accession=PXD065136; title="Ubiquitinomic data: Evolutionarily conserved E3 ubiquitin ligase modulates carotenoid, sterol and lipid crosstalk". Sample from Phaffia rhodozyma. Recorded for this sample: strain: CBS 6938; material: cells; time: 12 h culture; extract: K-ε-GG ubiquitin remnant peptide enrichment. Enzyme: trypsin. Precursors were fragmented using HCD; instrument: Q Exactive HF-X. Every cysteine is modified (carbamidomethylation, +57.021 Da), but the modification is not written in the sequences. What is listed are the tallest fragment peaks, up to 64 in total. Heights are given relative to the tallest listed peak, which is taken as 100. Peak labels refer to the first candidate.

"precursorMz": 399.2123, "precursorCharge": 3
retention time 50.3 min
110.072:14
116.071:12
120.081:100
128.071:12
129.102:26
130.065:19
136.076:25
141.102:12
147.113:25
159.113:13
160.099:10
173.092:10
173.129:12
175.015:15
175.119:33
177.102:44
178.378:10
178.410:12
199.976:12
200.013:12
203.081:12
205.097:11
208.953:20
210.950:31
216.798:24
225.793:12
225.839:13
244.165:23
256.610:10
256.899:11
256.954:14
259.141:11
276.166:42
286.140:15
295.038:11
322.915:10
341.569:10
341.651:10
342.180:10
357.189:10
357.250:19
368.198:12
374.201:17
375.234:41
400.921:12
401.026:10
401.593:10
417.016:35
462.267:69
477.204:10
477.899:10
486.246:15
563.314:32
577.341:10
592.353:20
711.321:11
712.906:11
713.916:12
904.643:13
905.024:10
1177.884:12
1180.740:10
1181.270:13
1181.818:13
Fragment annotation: y1 +R = 175.12 | y2 +T = 276.17 | y3 +V = 375.23 | y4 +S = 462.27 | y5 +T = 563.31 | b3 +K(gg)WG = 486.25 | y2-17 = 259.14 | F immonium = 120.08
Putative peptide: K(gg)WGFTSVTR (firm)
Modified residues: a diglycine remnant of ubiquitin on K1
Elemental formula: C54H82N16O15
Error: +0.4 ppm
Explained intensity: 30%